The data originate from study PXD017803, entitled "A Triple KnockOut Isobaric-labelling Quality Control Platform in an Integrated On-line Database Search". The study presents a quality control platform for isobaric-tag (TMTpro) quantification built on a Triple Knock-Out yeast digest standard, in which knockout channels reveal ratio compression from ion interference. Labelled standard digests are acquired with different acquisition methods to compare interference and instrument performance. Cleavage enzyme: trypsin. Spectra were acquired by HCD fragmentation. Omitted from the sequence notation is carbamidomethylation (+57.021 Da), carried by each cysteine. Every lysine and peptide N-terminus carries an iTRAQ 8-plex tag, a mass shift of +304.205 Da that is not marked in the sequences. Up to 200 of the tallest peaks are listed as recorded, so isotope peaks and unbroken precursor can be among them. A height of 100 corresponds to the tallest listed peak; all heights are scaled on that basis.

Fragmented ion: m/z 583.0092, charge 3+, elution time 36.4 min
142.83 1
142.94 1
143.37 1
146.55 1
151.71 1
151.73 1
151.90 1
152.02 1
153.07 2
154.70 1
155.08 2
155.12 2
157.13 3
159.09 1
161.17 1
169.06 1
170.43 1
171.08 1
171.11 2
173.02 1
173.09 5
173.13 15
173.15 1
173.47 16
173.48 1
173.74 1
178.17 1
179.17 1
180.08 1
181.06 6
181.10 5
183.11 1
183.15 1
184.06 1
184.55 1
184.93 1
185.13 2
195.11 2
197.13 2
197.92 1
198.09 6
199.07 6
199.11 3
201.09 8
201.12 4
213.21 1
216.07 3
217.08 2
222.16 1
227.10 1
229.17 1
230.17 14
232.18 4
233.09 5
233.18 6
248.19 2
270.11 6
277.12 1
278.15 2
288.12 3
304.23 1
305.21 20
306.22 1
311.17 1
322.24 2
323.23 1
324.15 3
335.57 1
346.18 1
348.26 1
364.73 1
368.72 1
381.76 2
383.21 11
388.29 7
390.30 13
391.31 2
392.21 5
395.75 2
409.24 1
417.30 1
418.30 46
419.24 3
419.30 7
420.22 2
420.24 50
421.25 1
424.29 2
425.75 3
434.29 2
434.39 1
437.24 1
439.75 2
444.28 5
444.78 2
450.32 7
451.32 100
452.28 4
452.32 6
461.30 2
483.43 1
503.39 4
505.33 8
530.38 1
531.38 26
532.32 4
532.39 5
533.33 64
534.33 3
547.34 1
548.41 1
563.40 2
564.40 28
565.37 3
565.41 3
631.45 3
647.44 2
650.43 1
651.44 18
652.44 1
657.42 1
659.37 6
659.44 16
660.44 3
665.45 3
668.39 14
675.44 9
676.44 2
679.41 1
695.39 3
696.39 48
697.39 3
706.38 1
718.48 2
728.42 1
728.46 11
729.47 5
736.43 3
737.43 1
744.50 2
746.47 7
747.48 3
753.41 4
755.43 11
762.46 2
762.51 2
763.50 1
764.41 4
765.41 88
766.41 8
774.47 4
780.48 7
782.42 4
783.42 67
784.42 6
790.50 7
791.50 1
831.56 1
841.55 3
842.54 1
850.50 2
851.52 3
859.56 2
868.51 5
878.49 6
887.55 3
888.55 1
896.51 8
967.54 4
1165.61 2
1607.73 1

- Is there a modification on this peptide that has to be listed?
  No, none.

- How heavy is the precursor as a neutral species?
  The m/z less the proton mass (1.00728), all multiplied by 3, is 1746.006 Da.

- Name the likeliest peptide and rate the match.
  DLYSLAESIK
Estimated confidence: 0.99
Other candidates: none in contention

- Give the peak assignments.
  157.13 [internal-LA-CO]; 173.09 [internal-AE-CO]; 173.13 [internal-SL-CO]; 183.11 [internal-SL-H2O]; 185.13 [internal-LA]; 199.07 [internal-ES-H2O]; 201.09 [internal-AE]; 201.12 [internal-SL]; 217.08 [internal-ES]; 270.11 [internal-AES-H2O]; 288.12 [internal-AES]; 305.21 [tag ion]; 306.22 [tag ion isotope]; 420.24 [b1]; 421.25 [b1 isotope]; 434.29 [y1-NH3]; 451.32 [y1]; 452.32 [y1 isotope]; 505.33 [a2]; 533.33 [b2]; 534.33 [b2 isotope]; 564.40 [y2]; 565.41 [y2 isotope]; 651.44 [y3]; 652.44 [y3 isotope]; 668.39 [a3]; 696.39 [b3]; 697.39 [b3 isotope]; 755.43 [a4]; 762.46 [y4-H2O]; 765.41 [b4-H2O]; 766.41 [b4-H2O isotope]; 780.48 [y4]; 783.42 [b4]; 784.42 [b4 isotope]; 851.52 [y5]; 868.51 [a5]; 878.49 [b5-H2O]; 896.51 [b5]; 967.54 [b6]; 1165.61 [b8-H2O]

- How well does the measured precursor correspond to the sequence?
  Error +1.9 ppm vs. calculated m/z 583.0081.